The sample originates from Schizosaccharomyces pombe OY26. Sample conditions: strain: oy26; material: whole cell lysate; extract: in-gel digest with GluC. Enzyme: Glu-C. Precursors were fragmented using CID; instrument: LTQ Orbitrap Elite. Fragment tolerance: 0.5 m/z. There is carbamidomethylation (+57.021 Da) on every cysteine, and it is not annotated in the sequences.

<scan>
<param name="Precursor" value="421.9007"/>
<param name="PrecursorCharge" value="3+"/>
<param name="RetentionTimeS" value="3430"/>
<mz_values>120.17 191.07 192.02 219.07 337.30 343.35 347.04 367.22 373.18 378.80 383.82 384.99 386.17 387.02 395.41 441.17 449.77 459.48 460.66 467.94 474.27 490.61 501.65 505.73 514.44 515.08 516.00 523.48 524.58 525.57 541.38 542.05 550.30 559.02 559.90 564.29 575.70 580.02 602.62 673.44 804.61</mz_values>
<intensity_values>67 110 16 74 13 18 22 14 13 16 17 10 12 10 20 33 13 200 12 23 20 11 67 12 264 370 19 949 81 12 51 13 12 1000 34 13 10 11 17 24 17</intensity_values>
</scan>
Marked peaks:
| m/z | ion |
|---|---|
| 559.02 | b10^2 or y10^2 |
| 523.48 | y9^2 or b9^2 |
| 514.44 | b9-18^2 or y9-18^2 |
| 459.48 | y8^2 |
| 191.07 | a2 |
| 673.44 | y6 |
| 347.04 | b3 |
Likeliest peptide: FAQLMAKRVAE - confident, 99%
Monoisotopic mass: 1262.6805 Da
Mass error: -0.2 ppm
Explained intensity: 69%
Cleavages seen: 2 of 10
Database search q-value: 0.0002
Order not fixed by the main ion series: F1-Q3, L4-M5, A6-E11